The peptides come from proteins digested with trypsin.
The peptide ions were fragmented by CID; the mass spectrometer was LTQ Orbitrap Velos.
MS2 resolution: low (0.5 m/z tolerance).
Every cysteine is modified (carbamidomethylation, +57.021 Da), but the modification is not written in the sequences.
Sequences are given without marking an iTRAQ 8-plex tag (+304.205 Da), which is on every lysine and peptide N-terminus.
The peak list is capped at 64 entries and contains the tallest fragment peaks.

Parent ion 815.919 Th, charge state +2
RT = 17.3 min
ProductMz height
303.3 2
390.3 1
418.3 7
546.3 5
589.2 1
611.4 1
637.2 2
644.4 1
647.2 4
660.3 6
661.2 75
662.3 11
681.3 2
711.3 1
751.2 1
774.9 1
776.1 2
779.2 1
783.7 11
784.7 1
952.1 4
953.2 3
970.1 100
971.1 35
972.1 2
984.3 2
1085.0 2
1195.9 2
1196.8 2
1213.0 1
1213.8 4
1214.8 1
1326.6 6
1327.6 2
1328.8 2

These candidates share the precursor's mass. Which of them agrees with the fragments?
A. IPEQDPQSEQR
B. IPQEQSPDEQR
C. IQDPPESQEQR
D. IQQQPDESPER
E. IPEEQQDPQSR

C, peptide IQDPPESQEQR. Ion matches (b and y): 7 for A, 6 for B, 11 for C, 5 for D and 4 for E.

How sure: firm
Fragment matches: 970.1 (y8); 661.2 (b3); 971.1 (y8 M+1); 662.3 (b3 M+1); 418.3 (b1); 546.3 (b2); 647.2 (y5); 776.1 (y6)